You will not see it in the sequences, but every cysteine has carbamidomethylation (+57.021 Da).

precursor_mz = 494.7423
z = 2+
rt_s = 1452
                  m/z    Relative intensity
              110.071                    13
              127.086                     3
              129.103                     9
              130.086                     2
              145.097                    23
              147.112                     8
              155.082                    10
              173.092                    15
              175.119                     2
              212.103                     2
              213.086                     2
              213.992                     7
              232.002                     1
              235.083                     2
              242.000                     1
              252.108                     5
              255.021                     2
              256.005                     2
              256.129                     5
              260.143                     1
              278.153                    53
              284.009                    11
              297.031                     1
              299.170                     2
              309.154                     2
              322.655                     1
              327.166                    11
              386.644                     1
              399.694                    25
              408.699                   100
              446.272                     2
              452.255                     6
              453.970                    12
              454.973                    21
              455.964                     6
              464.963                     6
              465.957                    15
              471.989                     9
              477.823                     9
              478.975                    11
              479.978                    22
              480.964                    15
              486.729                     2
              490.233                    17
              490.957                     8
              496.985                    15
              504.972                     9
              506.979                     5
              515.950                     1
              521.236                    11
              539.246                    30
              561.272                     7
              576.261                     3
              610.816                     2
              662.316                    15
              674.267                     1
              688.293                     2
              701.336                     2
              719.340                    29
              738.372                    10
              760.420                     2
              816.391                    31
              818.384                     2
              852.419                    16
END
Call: TAPGTAPDMK
Chance of being right: 99%
Modified residues: none
Calculated monoisotopic mass: 987.4695 Da
Intensity explained: 59%
Taxon: Homo sapiens
Order taken from the database: T1-A2, P7-D8
Peak identities:
  129.103 y1-H2O
  130.086 y1-NH3
  145.097 a2
  147.112 y1
  155.082 b2-H2O
  173.092 b2
  213.086 int. PD
  256.129 int. PGT
  260.143 y2-H2O
  278.153 y2
  299.170 a4
  309.154 b4-H2O
  322.655 y6-H2O++
  327.166 b4
  399.694 y8-H2O++
  408.699 y8++
  490.233 y4
  539.246 int. PGTAPD
  561.272 y5
  662.316 y6
  719.340 y7
  816.391 y8

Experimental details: Material from Homo sapiens was analysed. Which fragmentation method? HCD.